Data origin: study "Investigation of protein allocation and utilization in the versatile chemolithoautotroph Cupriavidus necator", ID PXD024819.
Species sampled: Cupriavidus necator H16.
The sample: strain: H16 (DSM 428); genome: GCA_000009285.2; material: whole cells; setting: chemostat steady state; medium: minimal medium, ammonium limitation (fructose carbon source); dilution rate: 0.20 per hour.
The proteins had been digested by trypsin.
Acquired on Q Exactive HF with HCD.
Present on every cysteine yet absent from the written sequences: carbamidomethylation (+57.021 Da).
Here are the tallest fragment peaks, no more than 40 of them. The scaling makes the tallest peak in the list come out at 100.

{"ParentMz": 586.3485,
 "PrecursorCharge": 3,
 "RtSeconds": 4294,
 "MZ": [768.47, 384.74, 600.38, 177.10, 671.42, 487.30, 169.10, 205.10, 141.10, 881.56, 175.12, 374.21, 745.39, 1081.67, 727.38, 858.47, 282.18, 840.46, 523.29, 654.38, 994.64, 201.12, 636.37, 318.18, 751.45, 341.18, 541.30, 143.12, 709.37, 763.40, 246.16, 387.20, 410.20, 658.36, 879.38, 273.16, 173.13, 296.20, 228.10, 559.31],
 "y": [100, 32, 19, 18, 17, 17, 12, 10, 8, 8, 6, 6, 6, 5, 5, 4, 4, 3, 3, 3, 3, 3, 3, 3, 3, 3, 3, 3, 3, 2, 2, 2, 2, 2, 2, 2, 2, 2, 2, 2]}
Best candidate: GFIGTSLSLLPAILQAR
Estimated confidence: very high
Next best: none
Mods: none; Calculated mass: 1756.0247 Da; Error: -0.6 ppm; Share of listed intensity explained: 88%; Protein match: Acetylornithine deacetylase (argE1, Q0KBN2); Position in protein: 125-141; Taxon: Cupriavidus necator; Precursor neutral mass: 1756.024 Da
Peak identities:
141.10  internal PA-CO
169.10  internal PA
173.13  internal SL-CO
175.12  y1
177.10  a2
201.12  internal SL
205.10  b2
246.16  y2
282.18  internal LPA
318.18  b3
374.21  y3
384.74  y7++
487.30  y4
600.38  y5
658.36  b7-H2O
671.42  y6
745.39  b8-H2O
751.45  y7-NH3
763.40  b8
768.47  y7
858.47  b9-H2O
881.56  y8
994.64  y9
1081.67  y10